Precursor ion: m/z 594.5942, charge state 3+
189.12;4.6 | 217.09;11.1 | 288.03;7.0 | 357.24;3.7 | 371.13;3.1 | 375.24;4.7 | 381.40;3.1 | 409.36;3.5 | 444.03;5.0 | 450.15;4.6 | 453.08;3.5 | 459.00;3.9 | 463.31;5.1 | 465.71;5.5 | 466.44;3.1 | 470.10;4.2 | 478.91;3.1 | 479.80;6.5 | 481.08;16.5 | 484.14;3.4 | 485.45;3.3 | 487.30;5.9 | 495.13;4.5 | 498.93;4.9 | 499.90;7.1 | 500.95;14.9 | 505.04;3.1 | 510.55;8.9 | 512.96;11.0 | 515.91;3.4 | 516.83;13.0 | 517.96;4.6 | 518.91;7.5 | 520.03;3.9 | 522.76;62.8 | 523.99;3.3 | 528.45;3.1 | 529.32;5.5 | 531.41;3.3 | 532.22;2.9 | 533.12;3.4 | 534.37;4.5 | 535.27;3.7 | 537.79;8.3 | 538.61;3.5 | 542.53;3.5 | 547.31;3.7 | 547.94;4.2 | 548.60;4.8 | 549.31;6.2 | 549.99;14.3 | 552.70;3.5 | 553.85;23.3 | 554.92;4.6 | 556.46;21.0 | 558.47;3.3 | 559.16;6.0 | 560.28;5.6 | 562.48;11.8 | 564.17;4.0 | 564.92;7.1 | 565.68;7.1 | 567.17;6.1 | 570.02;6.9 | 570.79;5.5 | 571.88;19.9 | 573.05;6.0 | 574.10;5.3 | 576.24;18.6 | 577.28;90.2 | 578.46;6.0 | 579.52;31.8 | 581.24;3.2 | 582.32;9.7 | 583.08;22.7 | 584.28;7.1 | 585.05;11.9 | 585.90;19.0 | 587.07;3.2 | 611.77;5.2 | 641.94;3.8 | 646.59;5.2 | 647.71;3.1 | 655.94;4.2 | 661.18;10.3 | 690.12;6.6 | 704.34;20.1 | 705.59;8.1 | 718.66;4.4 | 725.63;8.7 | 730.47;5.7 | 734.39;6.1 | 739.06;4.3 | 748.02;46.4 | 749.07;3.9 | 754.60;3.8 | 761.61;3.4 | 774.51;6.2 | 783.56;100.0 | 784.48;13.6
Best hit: SEASSS(+79.97)PPVVTSSSHSR
Probability: 0.90
Calculated monoisotopic mass: 1780.7629 Da | Precursor mass error: -1.2 ppm | Explained intensity: 39% | Protein: Transcription factor SOX-2 (Sox2, P48432) | Protein's organism: Mus musculus | Precursor neutral mass: 1780.761 Da
Peaks accounted for: b2 at 217.09; b3 at 288.03; b4 at 375.24; b11-H3PO4++ at 512.96; y15+++ at 522.76; b12-H3PO4++ at 556.46; y11++ at 577.28; y12++ at 661.18; y13++ at 704.34; y14++ at 748.02; y15++ at 783.56

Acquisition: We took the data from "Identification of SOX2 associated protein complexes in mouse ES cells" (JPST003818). The biological source of the sample is Mus musculus. Whole-cell extracts; tandem affinity purification with anti-Flag M2 then anti-HA agarose; SDS-PAGE with silver staining; band excision; LC-MS/MS on LTQ Orbitrap Velos Pro. The proteins were cleaved with trypsin. The measurements were made on LTQ Orbitrap Velos Pro. Low-resolution MS/MS; allow 0.5 m/z on fragment masses.